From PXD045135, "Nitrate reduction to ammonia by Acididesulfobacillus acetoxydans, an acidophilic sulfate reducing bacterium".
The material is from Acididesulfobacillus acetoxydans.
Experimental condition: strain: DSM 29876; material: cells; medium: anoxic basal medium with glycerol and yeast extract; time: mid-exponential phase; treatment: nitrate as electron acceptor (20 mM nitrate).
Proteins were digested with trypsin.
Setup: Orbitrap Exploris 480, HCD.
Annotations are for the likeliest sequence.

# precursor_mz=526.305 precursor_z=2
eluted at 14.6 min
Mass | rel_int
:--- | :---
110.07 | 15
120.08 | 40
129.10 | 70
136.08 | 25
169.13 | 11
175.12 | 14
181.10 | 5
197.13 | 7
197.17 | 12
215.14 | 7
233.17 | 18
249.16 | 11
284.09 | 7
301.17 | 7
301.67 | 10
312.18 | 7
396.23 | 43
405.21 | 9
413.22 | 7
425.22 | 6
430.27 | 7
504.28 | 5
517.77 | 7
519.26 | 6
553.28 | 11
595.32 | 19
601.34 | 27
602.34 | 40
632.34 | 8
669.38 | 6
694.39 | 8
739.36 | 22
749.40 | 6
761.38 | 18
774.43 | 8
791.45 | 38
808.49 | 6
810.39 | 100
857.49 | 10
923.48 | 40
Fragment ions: 120.08: F immonium, 136.08: Y immonium, 175.12: y1, 233.17: a2, 396.23: y6 2+, 595.32: y4, 602.34: b5-H2O, 694.39: y5, 791.45: y6
Top hit: FLPVYKER
Reliability: 99%
Modifications: none | Intensity explained: 34% | Cleavages seen: 4 of 7 | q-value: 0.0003 | Protein match: Phosphohexomutase (DEACI_0763, A0A8S0VVT8) | Position in protein: 6-13 | Neutral mass: 1050.595 Da | Residues the ladder does not order: F1-L2, Y5-E7
Probable second peptide in the scan: KIAWQYSR, 2+, precursor 526.29. Ions: 425.22: y3, 553.28: y4, 739.36: y5, 810.39: y6, 923.48: y7